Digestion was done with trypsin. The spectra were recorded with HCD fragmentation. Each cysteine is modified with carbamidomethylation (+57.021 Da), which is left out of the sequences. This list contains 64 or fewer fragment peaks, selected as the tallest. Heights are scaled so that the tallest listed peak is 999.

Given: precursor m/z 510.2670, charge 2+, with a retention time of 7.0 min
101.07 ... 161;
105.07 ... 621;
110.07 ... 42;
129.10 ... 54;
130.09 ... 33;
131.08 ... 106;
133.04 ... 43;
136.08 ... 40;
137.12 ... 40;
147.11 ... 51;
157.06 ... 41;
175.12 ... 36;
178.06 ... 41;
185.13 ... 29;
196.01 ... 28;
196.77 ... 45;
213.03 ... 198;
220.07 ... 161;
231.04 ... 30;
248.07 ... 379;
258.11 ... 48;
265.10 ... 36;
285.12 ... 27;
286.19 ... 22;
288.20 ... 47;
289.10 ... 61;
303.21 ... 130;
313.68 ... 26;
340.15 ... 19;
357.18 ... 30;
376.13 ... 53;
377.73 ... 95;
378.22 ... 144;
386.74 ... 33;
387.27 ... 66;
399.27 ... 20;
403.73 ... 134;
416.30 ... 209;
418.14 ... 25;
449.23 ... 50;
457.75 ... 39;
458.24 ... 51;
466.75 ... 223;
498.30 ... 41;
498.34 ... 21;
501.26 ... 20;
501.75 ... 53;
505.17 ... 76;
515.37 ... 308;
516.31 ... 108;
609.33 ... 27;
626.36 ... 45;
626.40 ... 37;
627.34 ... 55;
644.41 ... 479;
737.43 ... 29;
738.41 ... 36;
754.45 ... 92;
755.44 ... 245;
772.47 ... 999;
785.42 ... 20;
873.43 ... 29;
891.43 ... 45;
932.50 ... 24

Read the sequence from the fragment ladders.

With a charge of 2+, the precursor at m/z 510.2670 amounts to 1018.519 Da as a neutral molecule.

Reading from the C-terminal end, the y series starts at water plus a proton (19.018):
y1 147.11: +128.09 = K
y2 303.21: +156.10 = R
y3 416.30: +113.09 = L/I
y4 515.37: +99.07 = V
y6 772.47: +257.10 = a gap, perhaps A + W, or C(+57.02) + P, or E + Q
y7 932.50: +160.03 = C(+57.02)
Last y ion to whole peptide (MH+): 87.03 = S

In the b series, reading runs from the N-terminus and begins at a proton (1.007):
b2 248.07: +247.06 = a gap, perhaps C(+57.02) + S
b3 376.13: +128.06 = Q
b4 505.17: +129.04 = E
b? 873.43: +368.26 = a stretch that the mass alone does not identify
Spacing between the final b ion and MH+ minus water: 128.09 = K

The peptide that matches is SCQEVLRK, with a calculated mass of 1018.523 Da. The ladders do not distinguish L from I.

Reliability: firm
Fragment assignments: y6 772.47; b2 248.07; y4 515.37; y6-NH3 755.44; y7²⁺ 466.75; y3 416.30; imm Q 101.07; a2 220.07; y6-NH3²⁺ 378.22; y2 303.21; y6-H2O²⁺ 377.73; y6-H2O 754.45; b4 505.17; int. CQ 289.10; y1-H2O 129.10; precursor-NH3²⁺ 501.75; b3 376.13; y1 147.11; y7-NH3²⁺ 458.24; int. QE 258.11; imm C(cam) 133.04; int. EVLR 498.30; y7-H2O²⁺ 457.75; y5-H2O 626.40; y1-NH3 130.09; y6²⁺ 386.74; int. QEV 357.18; b7 873.43; int. CQE 418.14; y7 932.50; y2-NH3 286.19; y4-NH3 498.34; precursor-H2O²⁺ 501.26; y3-NH3 399.27